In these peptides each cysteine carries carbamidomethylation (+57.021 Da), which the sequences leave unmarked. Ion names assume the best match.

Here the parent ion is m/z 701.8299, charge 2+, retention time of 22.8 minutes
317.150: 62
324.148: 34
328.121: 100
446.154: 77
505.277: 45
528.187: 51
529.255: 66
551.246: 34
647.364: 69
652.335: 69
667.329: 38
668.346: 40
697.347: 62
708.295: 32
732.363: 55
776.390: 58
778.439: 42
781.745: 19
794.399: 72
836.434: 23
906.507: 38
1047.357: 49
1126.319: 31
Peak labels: 529.255 y6 | 697.347 y8 +PA | 794.399 y9 +P | 317.150 b3 +TNT | 776.390 y9-H2O | 505.277 PPAPAA internal
Best match: TNTEYPPAPAAAAE, probability 0.90
Molecular formula: C61H91N15O23 | Calculated monoisotopic mass: 1401.6412 Da | Error: +2.9 ppm | Intensity explained: 31% | Observed mass: 1401.645 Da | Order not shown by the fragments: T1-T3, E4-Y5, P7-A8, P9-E14

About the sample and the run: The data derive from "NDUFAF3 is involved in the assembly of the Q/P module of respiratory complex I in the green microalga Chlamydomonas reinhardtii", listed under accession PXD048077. The sample comes from Chlamydomonas reinhardtii. Recorded for this sample: material: purified mitochondria; extract: immunoprecipitation eluate. The enzyme used for digestion was trypsin. The instrument was Q Exactive.